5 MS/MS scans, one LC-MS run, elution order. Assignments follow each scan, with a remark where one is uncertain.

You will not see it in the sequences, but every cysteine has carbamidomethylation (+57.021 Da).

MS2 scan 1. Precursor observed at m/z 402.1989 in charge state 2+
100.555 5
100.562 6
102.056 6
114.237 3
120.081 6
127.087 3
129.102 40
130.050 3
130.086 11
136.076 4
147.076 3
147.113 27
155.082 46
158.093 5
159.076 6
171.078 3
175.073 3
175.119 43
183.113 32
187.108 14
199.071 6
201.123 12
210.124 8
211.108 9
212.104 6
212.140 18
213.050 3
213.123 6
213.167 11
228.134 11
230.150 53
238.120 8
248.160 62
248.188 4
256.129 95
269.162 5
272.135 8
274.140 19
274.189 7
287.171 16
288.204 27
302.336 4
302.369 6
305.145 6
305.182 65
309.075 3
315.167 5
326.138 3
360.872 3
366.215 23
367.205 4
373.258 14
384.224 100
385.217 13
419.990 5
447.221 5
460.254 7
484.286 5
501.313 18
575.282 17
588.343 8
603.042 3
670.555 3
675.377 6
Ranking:
#1 EVDGDLR | about even
What each peak is:
100.555 5 none
100.562 6 none
102.056 6 a1
114.237 3 none
120.081 6 none
127.087 3 none
129.102 40 none
130.050 3 none
130.086 11 none
136.076 4 none
147.076 3 none
147.113 27 none
155.082 46 none
158.093 5 y1-17
159.076 6 none
171.078 3 none
175.073 3 none
175.119 43 y1
183.113 32 none
187.108 14 none
199.071 6 none
201.123 12 a2
210.124 8 none
211.108 9 b2-18
212.104 6 none
212.140 18 none
213.050 3 none
213.123 6 none
213.167 11 none
228.134 11 none
230.150 53 none
238.120 8 none
248.160 62 none
248.188 4 none
256.129 95 none
269.162 5 none
272.135 8 none
274.140 19 none
274.189 7 none
287.171 16 none
288.204 27 y2
302.336 4 none
302.369 6 none
305.145 6 none
305.182 65 none
309.075 3 none
315.167 5 none
326.138 3 b3-18
360.872 3 none
366.215 23 none
367.205 4 none
373.258 14 none
384.224 100 none
385.217 13 y3-18
419.990 5 none
447.221 5 none
460.254 7 y4
484.286 5 none
501.313 18 none
575.282 17 y5
588.343 8 none
603.042 3 none
670.555 3 none
675.377 6 none

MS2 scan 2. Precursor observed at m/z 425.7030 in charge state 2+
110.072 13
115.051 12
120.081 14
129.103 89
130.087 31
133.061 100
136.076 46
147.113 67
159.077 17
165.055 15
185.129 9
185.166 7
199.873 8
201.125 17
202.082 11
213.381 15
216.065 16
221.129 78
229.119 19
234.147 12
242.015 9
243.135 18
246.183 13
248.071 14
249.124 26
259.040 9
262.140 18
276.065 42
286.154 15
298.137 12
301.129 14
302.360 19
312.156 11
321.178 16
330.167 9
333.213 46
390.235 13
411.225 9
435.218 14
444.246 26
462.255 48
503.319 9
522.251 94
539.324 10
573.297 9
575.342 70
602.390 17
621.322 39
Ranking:
#1 DCLESVK | highly likely
Modifications: only the fixed ones
Precursor error: +1.4 ppm
Bonds covered: 5 of 6
Protein match: Protein MSS2, mitochondrial (MSS2, P40990)
Taxon: Saccharomyces cerevisiae
What each peak is:
110.072 13 none
115.051 12 none
120.081 14 none
129.103 89 y1-18
130.087 31 y1-17
133.061 100 none
136.076 46 none
147.113 67 y1
159.077 17 none
165.055 15 none
185.129 9 none
185.166 7 none
199.873 8 none
201.125 17 none
202.082 11 none
213.381 15 none
216.065 16 none
221.129 78 none
229.119 19 none
234.147 12 none
242.015 9 none
243.135 18 none
246.183 13 y2
248.071 14 a2
249.124 26 none
259.040 9 none
262.140 18 none
276.065 42 b2
286.154 15 none
298.137 12 none
301.129 14 none
302.360 19 none
312.156 11 internal LES-18
321.178 16 none
330.167 9 internal LES
333.213 46 y3
390.235 13 none
411.225 9 none
435.218 14 none
444.246 26 y4-18
462.255 48 y4
503.319 9 none
522.251 94 none
539.324 10 none
573.297 9 none
575.342 70 y5
602.390 17 none
621.322 39 none

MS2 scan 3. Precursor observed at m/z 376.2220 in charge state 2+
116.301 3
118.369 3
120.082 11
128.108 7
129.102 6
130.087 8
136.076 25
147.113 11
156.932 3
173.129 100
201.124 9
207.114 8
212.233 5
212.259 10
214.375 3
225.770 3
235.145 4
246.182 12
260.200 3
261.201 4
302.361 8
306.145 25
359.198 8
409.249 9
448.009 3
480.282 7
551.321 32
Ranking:
#1 SIAAYVK | highly likely
Modifications: none
Precursor error: +2.5 ppm
Bonds covered: 5 of 6
Protein match: Isoleucine--tRNA ligase, mitochondrial (ISM1, P48526)
Taxon: Saccharomyces cerevisiae
What each peak is:
116.301 3 none
118.369 3 none
120.082 11 none
128.108 7 none
129.102 6 y1-18
130.087 8 y1-17
136.076 25 Y immonium
147.113 11 y1
156.932 3 none
173.129 100 a2
201.124 9 b2
207.114 8 none
212.233 5 none
212.259 10 none
214.375 3 none
225.770 3 none
235.145 4 none
246.182 12 y2
260.200 3 none
261.201 4 none
302.361 8 none
306.145 25 internal AAY
359.198 8 none
409.249 9 y3
448.009 3 none
480.282 7 y4
551.321 32 y5

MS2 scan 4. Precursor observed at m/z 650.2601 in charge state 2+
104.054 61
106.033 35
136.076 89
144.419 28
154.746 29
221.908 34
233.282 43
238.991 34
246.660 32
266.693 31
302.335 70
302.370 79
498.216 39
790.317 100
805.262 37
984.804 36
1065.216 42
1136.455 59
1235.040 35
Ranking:
#1 YSMQYEYCR | about even
What each peak is:
104.054 61 M immonium
106.033 35 none
136.076 89 Y immonium
144.419 28 none
154.746 29 none
221.908 34 none
233.282 43 none
238.991 34 none
246.660 32 none
266.693 31 none
302.335 70 none
302.370 79 none
498.216 39 y3
790.317 100 y5
805.262 37 none
984.804 36 none
1065.216 42 none
1136.455 59 y8
1235.040 35 none

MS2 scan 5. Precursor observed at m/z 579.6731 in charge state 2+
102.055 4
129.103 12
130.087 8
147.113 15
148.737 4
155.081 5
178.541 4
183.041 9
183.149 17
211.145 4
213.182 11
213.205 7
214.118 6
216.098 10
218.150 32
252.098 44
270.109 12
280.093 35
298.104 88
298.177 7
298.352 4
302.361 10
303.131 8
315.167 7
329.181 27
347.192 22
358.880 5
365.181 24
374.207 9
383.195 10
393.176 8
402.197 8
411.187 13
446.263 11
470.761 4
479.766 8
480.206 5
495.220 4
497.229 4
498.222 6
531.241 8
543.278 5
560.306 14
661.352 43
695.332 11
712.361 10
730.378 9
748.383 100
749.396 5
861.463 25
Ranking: unidentified

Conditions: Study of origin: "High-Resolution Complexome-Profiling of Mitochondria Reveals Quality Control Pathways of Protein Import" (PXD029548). Sampled organism(s): Saccharomyces cerevisiae. Mitochondria (1 mg) isolated by differential centrifugation, solubilised in 1% digitonin, separated by blue native gradient PAGE, cryo-sliced (300 µm); slices digested and analysed by LC-MS/MS on an Orbitrap Exploris 480. Sample conditions: material: isolated mitochondria; extract: digitonin-solubilised protein complexes, blue native gel slice; fraction: gel slice 113. Protease used: trypsin. The spectra were recorded on Orbitrap Exploris 480.